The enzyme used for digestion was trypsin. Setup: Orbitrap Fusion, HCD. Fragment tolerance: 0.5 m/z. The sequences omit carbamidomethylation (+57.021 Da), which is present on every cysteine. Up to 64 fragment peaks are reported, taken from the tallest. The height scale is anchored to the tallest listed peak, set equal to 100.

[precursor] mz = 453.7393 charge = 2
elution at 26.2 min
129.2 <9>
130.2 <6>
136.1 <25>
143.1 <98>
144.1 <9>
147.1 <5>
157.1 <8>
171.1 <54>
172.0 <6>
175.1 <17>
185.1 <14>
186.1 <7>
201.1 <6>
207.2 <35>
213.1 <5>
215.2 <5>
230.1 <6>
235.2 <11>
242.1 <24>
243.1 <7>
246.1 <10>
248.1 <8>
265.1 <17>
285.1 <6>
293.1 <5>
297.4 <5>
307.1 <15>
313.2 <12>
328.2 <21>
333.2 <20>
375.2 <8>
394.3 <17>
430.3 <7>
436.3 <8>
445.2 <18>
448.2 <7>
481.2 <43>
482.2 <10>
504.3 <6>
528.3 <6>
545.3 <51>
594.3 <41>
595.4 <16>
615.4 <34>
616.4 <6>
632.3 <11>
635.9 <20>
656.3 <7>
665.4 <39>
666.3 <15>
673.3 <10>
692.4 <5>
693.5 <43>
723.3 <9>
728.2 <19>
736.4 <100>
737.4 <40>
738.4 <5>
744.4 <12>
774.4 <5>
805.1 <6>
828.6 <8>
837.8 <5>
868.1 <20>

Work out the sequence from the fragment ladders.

The precursor's neutral mass is 905.464 Da, given m/z 453.7393 and charge 2+.

Take water plus a proton (19.018) as the start and read the y series from the C-terminus:
y1 147.1: +128.1 = K/Q
y2 307.1: +160.0 = C(+57.02)
y3 394.3: +87.2 = S
y4 481.2: +86.9 = S
y5 594.3: +113.1 = L/I
y6 665.4: +71.1 = A
y7 736.4: +71.0 = A
The last y ion falls 170.1 short of MH+, which corresponds to a mass that would fit A + V, or G + L/I

The b-ion series, read from the N-terminus, with a start of 1.007 (one proton):
b2 171.1: +170.1 = a mass that would fit A + V, or G + L/I
b3 242.1: +71.0 = A
b4 313.2: +71.1 = A

Partial sequence: {170.1}AALSSC(K/Q). Leu and Ile weigh the same, so both are written L.

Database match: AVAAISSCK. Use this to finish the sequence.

170.1: AV, 170.106 by calculation
The peptide's calculated mass is 905.464 Da.

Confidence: very high, 99%
Ion assignments: 129.2: y1-H2O, 143.1: a2, 147.1: y1, 171.1: b2, 242.1: b3, 307.1: y2, 313.2: b4, 333.2: y6++, 394.3: y3, 481.2: y4, 482.2: y4 M+1, 594.3: y5, 595.4: y5 M+1, 665.4: y6, 666.3: y6 M+1, 736.4: y7, 737.4: y7 M+1